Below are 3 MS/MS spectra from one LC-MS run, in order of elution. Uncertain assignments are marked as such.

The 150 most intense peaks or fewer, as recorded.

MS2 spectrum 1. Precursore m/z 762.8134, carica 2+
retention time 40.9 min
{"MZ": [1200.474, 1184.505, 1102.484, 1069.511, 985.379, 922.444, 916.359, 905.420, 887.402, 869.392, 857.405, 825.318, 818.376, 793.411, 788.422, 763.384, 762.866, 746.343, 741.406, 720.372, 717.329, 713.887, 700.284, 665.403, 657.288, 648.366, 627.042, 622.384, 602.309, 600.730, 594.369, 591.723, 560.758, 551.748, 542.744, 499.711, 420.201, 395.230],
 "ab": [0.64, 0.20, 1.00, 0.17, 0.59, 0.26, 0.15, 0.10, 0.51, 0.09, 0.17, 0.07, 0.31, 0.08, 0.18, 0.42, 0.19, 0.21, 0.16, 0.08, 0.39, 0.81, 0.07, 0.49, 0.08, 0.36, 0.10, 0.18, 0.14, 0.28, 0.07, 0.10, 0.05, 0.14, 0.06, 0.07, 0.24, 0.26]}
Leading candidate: ILS(ph)QSTDS(ph)LNMR
Confidence: possible, 55%
Close rivals: ILSQS(ph)TDS(ph)LNMR (possible, 45%)
Taxon: Homo sapiens
Peak identities (best match): 1200.474 -> y10-H3PO4, 985.379 -> y8-H2O, 717.329 -> y6-H3PO4, 818.376 -> y7-H3PO4, 600.730 -> y10-H3PO4 2+, 420.201 -> y3, 916.359 -> y7, 602.309 -> y5-H3PO4, 905.420 -> y8-H3PO4, 657.288 -> y11-H3PO4 2+, 700.284 -> y5

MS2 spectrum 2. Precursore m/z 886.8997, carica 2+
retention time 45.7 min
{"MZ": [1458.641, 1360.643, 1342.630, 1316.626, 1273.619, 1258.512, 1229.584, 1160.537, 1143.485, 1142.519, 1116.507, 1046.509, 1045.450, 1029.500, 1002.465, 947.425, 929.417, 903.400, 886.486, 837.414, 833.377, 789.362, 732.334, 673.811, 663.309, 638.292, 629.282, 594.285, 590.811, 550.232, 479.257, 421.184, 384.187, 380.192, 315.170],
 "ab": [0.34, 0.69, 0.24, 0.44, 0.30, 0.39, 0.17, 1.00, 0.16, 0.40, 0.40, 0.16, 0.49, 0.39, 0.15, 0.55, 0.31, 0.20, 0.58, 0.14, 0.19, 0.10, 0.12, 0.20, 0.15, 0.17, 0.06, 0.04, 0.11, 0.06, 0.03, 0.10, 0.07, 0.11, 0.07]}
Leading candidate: GASVSINVNTS(ph)LEDMR
Confidence: likely, 80%
Close rivals: GASVSINVNT(ph)SLEDMR (unlikely, 20%)
Taxon: Homo sapiens
Peak identities (best match): 1160.537 -> y10-H3PO4, 1360.643 -> y12-H3PO4, 947.425 -> y8-H3PO4, 1258.512 -> y10, 1458.641 -> y12, 1273.619 -> y11-H3PO4, 833.377 -> y7-H3PO4, 1046.509 -> y9-H3PO4, 663.309 -> y5, 732.334 -> y6-H3PO4, 421.184 -> y3, 384.187 -> b5-H2O, 315.170 -> b4, 550.232 -> y4

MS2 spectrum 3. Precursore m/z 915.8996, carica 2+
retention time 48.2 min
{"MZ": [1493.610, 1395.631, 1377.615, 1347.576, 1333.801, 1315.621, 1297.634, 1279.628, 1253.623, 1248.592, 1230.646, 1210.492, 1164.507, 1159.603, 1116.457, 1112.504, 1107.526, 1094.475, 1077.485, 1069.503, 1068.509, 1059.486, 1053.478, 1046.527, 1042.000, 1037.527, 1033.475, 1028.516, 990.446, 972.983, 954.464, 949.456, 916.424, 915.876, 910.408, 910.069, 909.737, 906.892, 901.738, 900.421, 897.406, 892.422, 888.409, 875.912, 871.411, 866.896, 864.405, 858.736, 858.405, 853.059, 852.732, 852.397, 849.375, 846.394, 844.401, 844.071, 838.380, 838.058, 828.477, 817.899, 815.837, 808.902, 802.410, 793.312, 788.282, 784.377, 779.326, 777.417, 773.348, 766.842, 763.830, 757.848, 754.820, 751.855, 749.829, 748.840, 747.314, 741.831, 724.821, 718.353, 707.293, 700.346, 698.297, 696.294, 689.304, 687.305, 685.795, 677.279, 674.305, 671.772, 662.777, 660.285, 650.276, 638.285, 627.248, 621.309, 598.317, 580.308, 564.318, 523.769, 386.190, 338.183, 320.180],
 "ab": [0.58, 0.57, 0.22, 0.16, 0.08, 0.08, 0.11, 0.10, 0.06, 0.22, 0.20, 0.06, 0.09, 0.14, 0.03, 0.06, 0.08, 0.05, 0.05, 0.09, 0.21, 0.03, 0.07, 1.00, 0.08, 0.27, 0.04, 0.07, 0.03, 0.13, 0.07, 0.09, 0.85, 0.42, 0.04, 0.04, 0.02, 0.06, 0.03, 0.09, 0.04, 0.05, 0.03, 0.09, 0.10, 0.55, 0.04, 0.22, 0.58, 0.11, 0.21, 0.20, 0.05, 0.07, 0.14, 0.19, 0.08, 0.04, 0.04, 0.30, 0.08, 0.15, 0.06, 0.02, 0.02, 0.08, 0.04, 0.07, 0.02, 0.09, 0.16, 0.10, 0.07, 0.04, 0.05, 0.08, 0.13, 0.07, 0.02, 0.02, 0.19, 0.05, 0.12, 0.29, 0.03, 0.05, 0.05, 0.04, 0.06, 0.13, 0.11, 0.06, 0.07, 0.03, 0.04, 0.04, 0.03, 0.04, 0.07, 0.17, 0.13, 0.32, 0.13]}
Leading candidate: SLHPWYGIT(ph)PTSS(ph)PK
Confidence: possible, 40%
Close rivals: SLHPWYGIT(ph)PTS(ph)SPK (unlikely, 30%); SLHPWYGIT(ph)PT(ph)SSPK (unlikely, 25%)
Taxon: Homo sapiens
Peak identities (best match): 1493.610 -> y12, 1395.631 -> y12-H3PO4, 866.896 -> p-H3PO4 2+, 338.183 -> b3, 696.294 -> y6, 1037.527 -> b9-H3PO4, 747.314 -> y12 2+, 949.456 -> y9-H3PO4, 766.842 -> y13-H3PO4 2+, 784.377 -> b6, 815.837 -> y13 2+, 954.464 -> b8, 1210.492 -> y10, 906.892 -> p-H2O 2+, 1112.504 -> y10-H3PO4, 892.422 -> y8-H3PO4, 621.309 -> b5, 779.326 -> y7-H3PO4, 598.317 -> y6-H3PO4

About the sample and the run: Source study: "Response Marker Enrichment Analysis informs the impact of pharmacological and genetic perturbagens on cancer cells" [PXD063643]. The sample originates from Homo sapiens. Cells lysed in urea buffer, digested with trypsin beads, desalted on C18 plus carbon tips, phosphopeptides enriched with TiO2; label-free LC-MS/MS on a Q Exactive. Experimental condition: strain: P31/FUJ; material: acute myeloid leukaemia cell line cells; health: acute myeloid leukaemia; treatment: cytarabine; dose: 2 µM; time: 2 h; extract: phosphopeptide enrichment (TiO2). The proteins were cleaved with trypsin. These spectra were measured on Q Exactive.